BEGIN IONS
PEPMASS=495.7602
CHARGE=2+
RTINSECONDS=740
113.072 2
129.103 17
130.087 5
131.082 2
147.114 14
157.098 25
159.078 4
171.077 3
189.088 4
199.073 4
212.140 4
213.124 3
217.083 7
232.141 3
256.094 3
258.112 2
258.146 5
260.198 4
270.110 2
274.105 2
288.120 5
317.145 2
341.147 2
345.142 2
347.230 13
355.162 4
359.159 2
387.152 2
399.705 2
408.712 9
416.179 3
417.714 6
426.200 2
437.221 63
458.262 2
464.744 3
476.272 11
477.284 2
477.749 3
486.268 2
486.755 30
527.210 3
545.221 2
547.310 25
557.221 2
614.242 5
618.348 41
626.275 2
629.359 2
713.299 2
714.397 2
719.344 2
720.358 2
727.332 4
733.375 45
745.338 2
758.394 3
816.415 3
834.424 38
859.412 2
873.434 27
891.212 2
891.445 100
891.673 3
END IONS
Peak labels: y1 +K at 147.114, y2 +I at 260.198, y3 +S at 347.230, y4 +E at 476.272, y5 +A at 547.310, y6 +A at 618.348, y7 +D at 733.375, y8 +T at 834.424, y8 2+ at 417.714, y9 +G at 891.445, b2 +VG at 157.098, b3 +T at 258.146, y1-NH3 at 130.087, y4-H2O at 458.262, y8-H2O at 816.415, y8-H2O 2+ at 408.712, y9-H2O at 873.434, y9-H2O 2+ at 437.221, b4-H2O at 355.162, b5-H2O at 426.200, b7-H2O at 626.275, a2 at 129.103, p-H2O 2+ at 486.755, internal GT-CO at 131.082, internal GT at 159.078, internal TD-CO at 189.088, internal TD-H2O at 199.073, internal TD at 217.083, internal GTD-H2O at 256.094, internal DAA at 258.112, internal TDA-H2O at 270.110, internal GTD at 274.105, internal TDA at 288.120, internal GTDA at 345.142, internal TDAA at 359.159, internal DAAE at 387.152
Putative IDs: {"VGTDAAESIK": 0.99}
Modified residues: none; Monoisotopic mass: 989.5029 Da; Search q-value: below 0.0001; Precursor neutral mass: 989.506 Da; Order not fixed by the main ion series: none

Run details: The sample material stems from Desulfofundulus sp. TPOSR. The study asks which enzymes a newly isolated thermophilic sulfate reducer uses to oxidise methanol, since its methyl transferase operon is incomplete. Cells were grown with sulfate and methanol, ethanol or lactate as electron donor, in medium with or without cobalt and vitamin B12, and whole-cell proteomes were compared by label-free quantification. Conditions of this sample: strain: TPOSR (DSM 110707); genome: GCF_011393055.1; material: cells; treatment: lactate (20 mM) as electron donor; time: mid-exponential phase. Digestion was done with trypsin. Instrument: Orbitrap Exploris 480; fragmentation: HCD.